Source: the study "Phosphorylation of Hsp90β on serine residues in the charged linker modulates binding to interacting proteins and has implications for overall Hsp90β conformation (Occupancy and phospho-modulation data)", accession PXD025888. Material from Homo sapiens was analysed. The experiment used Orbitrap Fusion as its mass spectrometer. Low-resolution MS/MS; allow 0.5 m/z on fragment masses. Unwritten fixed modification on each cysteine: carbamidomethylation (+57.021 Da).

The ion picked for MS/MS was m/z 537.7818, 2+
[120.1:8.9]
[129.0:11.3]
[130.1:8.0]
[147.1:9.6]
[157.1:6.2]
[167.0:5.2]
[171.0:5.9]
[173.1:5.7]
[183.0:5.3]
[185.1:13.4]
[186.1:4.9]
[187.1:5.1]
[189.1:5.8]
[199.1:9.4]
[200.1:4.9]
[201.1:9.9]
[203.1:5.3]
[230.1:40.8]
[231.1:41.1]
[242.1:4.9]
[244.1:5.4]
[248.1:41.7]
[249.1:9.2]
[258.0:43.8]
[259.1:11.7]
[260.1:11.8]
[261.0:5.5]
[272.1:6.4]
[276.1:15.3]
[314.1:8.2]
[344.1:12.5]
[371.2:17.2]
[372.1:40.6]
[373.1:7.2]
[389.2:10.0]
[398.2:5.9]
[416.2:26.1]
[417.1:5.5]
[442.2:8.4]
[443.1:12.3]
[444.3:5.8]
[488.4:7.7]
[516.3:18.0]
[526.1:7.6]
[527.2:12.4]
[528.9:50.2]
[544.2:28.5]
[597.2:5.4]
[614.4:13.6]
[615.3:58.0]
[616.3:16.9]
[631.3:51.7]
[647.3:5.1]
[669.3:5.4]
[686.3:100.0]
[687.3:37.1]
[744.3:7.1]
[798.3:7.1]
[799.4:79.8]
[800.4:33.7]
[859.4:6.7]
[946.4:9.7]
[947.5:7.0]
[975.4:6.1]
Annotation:
185.1	y1
272.1	y2
416.2	y4
544.2	y5
615.3	y6
686.3	y7
344.1	y7^2
799.4	y8
946.4	y9
276.1	b2
389.2	b3
167.0	y1-18
398.2	y4-18
527.2	y5-17
597.2	y6-18
669.3	y7-17
258.0	b2-18
371.2	b3-18
372.1	b3-17
442.2	b4-18
443.1	b4-17
248.1	a2
528.9	precursor-18^2
120.1	Imm-F
373.1	b3-17 13C
417.1	y4 13C
616.3	y6 13C
687.3	y7 13C
800.4	y8 13C
947.5	y9 13C
Interpretation: QFIAAQGSSR(+10)
Match probability: 0.99
Chemical formula: C39[13C]6H73N11[15N]4O15 | Mass error: -0.3 ppm | Share of listed intensity explained: 66% | Bond coverage: 8 of 9 | Protein match: Bifunctional glutamate/proline--tRNA ligase (EPRS1, P07814) | Taxon: Homo sapiens | Neutral mass: 1073.549 Da | Stretches of unproven order: G7-S8